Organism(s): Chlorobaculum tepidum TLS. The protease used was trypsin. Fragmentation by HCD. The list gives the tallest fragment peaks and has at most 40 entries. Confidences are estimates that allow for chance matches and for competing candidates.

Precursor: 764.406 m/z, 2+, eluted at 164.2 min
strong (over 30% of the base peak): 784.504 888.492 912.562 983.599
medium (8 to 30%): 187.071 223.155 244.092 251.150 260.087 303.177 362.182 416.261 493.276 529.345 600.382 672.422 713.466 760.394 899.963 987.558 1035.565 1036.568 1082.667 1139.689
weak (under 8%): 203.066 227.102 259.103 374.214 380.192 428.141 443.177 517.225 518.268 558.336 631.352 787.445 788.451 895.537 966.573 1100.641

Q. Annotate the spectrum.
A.
187.07 internal GE
203.07 b2
244.09 internal GEG
260.09 b3
303.18 y3
416.26 y4
428.14 b5-H2O
529.35 y5
600.38 y6
713.47 y7
784.50 y8
895.54 y9-NH3
912.56 y9
966.57 y10-NH3
983.60 y10
1082.67 y11
1139.69 y12

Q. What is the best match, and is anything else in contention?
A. SDGEGVAQALALLGAR, very high

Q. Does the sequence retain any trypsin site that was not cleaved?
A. No missed cleavages.